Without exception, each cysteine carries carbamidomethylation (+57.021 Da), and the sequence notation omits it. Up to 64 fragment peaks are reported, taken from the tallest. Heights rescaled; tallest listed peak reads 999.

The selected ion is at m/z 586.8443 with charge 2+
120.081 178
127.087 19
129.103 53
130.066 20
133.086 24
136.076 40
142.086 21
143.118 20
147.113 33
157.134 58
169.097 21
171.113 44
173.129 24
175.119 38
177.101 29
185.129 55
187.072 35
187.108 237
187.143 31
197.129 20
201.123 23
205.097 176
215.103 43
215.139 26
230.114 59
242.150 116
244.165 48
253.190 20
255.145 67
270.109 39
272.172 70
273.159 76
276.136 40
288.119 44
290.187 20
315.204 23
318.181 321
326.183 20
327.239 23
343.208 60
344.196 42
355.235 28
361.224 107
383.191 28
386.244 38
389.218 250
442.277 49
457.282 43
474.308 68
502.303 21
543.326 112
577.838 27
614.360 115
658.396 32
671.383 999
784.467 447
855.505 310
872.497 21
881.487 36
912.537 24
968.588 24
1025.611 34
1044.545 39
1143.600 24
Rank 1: FGLAIGATVAPR (99%)
Mods: none
Chemical formula: C54H89N15O14
Monoisotopic mass: 1171.6713 Da
Precursor mass error: +2.3 ppm
Intensity explained: 76%
Backbone bonds with an ion: 11 of 11
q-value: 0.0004
From protein: Aspartyl/glutamyl-tRNA(Asn/Gln) amidotransferase subunit B (gatB, Q2T292)
Protein positions: 63-74
Precursor neutral mass: 1171.674 Da
Fragment matches:
immonium F 120.081
GL-CO internal 143.118
LA-CO internal 157.134
AP internal 169.097
GL internal 171.113
TV-CO internal 173.129
y1 175.119
a2 177.101
LA internal 185.129
TV internal 201.123
b2 205.097
GAT internal 230.114
GLA internal 242.150
y2-NH3 255.145
y2 272.172
a3 290.187
b3 318.181
y3-NH3 326.183
y3 343.208
GLAI internal 355.235
a4 361.224
b4 389.218
y4 442.277
a5 474.308
b5 502.303
y5 543.326
parent-H2O²⁺ 577.838
y6 614.360
y7 671.383
y8 784.467
y9 855.505
y10 968.588
y11 1025.611

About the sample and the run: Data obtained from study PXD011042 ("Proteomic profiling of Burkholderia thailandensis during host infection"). Species in the dataset: Homo sapiens and Burkholderia thailandensis. Peptides were generated by digestion with trypsin. Note that the instrument was Q Exactive.